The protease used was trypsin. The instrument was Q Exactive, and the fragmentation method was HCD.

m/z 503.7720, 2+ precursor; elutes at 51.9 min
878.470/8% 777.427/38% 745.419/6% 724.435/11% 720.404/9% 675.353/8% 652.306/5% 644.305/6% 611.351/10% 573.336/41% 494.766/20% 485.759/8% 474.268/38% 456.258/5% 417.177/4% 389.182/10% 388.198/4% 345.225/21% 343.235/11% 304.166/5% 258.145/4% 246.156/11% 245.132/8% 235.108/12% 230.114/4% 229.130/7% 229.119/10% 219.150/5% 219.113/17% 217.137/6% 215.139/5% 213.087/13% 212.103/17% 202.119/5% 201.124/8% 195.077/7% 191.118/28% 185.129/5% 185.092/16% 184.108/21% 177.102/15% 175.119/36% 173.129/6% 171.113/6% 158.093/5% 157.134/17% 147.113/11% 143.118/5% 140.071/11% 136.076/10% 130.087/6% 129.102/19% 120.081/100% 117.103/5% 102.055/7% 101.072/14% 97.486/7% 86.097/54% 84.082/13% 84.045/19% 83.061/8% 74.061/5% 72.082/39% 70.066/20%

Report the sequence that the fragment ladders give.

In neutral form, the 2+ precursor at m/z 503.7720 has a mass of 1005.529 Da.

y ions in order from the C-terminus, measured from water plus a proton (19.018):
y1 175.119: +156.101 = R
y2 246.156: +71.037 = A
y3 345.225: +99.069 = V
y4 474.268: +129.043 = E
y5 573.336: +99.068 = V
y6 720.404: +147.068 = F
y7 777.427: +57.023 = G
y8 878.470: +101.043 = T
From the last y ion up to MH+: 128.07 = Q

The matching sequence is QTGFVEVAR, which has a calculated mass of 1005.524 Da.

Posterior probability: 99%
Ions assigned: immonium F (120.081), y5 (573.336), immonium V (72.082), y7 (777.427), y4 (474.268), y1 (175.119), y3 (345.225), precursor-H2O++ (494.766), immonium E-H2O (84.045), b2-H2O (212.103), a1 (101.072), b2-NH3 (213.087), y2 (246.156), internal VE (229.119), y6 (720.404), y8 (878.470), internal VE-CO (201.124), y2-NH3 (229.130), immonium E (102.055), b6-H2O (644.305), internal VA (171.113), y1-NH3 (158.093), immonium T (74.061), internal GFV (304.166), a2 (202.119), internal VA-CO (143.118), y4-H2O (456.258), b4-NH3 (417.177), b2 (230.114)